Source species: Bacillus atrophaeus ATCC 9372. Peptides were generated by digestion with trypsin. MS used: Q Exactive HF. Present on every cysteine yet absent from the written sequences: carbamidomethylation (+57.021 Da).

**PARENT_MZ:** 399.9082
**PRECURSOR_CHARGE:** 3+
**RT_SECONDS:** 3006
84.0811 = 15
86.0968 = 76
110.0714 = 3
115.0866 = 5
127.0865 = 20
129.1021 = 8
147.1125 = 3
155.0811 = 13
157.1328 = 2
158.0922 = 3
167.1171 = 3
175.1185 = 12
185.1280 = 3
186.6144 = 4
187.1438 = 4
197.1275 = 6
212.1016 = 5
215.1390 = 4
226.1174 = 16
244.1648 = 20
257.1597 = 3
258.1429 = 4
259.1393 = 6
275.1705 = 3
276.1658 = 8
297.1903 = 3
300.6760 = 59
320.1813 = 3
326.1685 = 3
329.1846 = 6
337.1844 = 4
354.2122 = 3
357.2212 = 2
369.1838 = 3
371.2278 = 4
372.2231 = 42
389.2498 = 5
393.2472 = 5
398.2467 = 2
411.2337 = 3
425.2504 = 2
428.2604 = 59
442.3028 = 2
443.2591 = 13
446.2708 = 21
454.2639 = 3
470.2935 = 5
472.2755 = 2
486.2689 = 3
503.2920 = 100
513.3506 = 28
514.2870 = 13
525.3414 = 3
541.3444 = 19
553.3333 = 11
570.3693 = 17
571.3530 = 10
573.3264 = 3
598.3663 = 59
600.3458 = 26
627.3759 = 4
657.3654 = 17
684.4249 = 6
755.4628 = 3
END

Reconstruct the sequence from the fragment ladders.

Since the precursor at m/z 399.9082 has charge 3+, its neutral mass is 1196.703 Da.

The y-ion series, read from the C-terminus, with a start of 19.018 (water plus a proton):
y1 175.1185: +156.1007 = R
y2 276.1658: +101.0473 = T
y3 389.2498: +113.0840 = L/I
y4 446.2708: +57.0210 = G
y5 503.2920: +57.0212 = G
y6 600.3458: +97.0538 = P
y7 657.3654: +57.0196 = G
What is left from the last y ion to MH+: 540.34 = an unassigned stretch

b series from the N-terminal end, starting value H+ (1.007):
b 357.2212: +356.2139 = an unassigned stretch
b 428.2604: +71.0392 = A
b 541.3444: +113.0840 = L/I
b 598.3663: +57.0219 = G

These singly charged ions give only part of the sequence: <gap 356.2139>ALGPGGLTR. L is written for L/I.

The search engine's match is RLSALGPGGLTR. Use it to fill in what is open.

- RLS: calculated 356.217, observed 356.2139
Whole peptide: calculated 1196.699 Da, measured 1196.703.

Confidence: 99%
Fragment assignments: immonium L/I at 86.0968, b2-NH3²⁺ at 127.0865, int GP at 155.0811, int AL-CO at 157.1328, y1-NH3 at 158.0922, y1 at 175.1185, int AL at 185.1280, y3-NH3²⁺ at 186.6144, int LT-CO at 187.1438, int LT-H2O at 197.1275, int GPG at 212.1016, int LT at 215.1390, y2-NH3 at 259.1393, y2 at 276.1658, y6²⁺ at 300.6760, y7-H2O²⁺ at 320.1813, y7²⁺ at 329.1846, b3 at 357.2212, y3-NH3 at 372.2231, y3 at 389.2498, b4-NH3 at 411.2337, b4 at 428.2604, y4 at 446.2708, y5-NH3 at 486.2689, y5 at 503.2920, a5 at 513.3506, b5 at 541.3444, a6 at 570.3693, b6 at 598.3663, y6 at 600.3458, y7 at 657.3654